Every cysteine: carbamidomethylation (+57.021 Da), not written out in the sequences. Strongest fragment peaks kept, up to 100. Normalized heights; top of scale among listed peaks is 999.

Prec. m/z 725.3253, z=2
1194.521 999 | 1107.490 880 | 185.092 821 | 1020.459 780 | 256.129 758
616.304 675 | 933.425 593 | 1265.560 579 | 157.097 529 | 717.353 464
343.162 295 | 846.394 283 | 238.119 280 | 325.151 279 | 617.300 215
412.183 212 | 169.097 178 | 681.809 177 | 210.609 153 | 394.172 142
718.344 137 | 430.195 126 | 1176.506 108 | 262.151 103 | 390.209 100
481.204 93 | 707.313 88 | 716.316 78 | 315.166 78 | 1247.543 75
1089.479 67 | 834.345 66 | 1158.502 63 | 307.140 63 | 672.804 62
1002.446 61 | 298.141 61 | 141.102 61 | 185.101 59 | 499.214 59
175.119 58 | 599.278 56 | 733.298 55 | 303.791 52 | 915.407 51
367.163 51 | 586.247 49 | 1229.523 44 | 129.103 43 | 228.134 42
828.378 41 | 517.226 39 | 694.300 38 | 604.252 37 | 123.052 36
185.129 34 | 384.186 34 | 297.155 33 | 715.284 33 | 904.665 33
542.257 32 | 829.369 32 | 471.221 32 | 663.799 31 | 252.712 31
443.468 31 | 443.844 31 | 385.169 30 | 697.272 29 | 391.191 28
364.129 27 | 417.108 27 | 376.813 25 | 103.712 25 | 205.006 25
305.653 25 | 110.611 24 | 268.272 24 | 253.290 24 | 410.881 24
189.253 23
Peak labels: 175.12 [y1 +R], 262.15 [y2 +S], 390.21 [y3 +Q], 616.30 [y5 +PE], 717.35 [y6 +T], 846.39 [y7 +Q[Deamidated]], 933.43 [y8 +S], 1020.46 [y9 +S], 1107.49 [y10 +S], 1194.52 [y11 +S], 1265.56 [y12 +A], 681.81 [y13^2 +P], 185.09 [b2 +SP], 256.13 [b3 +A], 343.16 [b4 +S], 430.20 [b5 +S], 517.23 [b6 +S], 604.25 [b7 +S], 733.30 [b8 +Q[Deamidated]], 834.35 [b9 +T], 599.28 [y5-NH3], 828.38 [y7-H2O], 829.37 [y7-NH3], 915.41 [y8-H2O], 1002.45 [y9-H2O], 1089.48 [y10-H2O], 1176.51 [y11-H2O], 1247.54 [y12-H2O], 672.80 [y13-H2O^2], 238.12 [b3-H2O], 325.15 [b4-H2O], 412.18 [b5-H2O], 499.21 [b6-H2O], 586.25 [b7-H2O], 715.28 [b8-H2O], 157.10 [a2], 228.13 [a3], 315.17 [a4], 716.32 [parent-H2O^2], 141.10 [int. PA-CO], 169.10 [int. PA]
Peptide call: SPASSSSQ[Deamidated]TPEQSR
Estimated confidence: firm
Formula: C56H92N18O27; Share of listed intensity explained: 84%; Bond coverage: 12 of 13; Neutral mass: 1448.636 Da; Stretches of unproven order: P10-E11

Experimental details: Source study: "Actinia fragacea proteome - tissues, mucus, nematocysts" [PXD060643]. The sample analysed here came from Actinia fragacea. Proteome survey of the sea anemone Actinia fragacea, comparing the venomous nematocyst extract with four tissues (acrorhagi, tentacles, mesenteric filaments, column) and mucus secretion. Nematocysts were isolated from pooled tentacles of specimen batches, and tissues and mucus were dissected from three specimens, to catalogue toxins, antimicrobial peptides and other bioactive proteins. Experimental condition: extract: SDT buffer protein extract, trypsin digest. Proteins were cut into peptides with trypsin. Note that the data were acquired on Q Exactive HF with HCD fragmentation.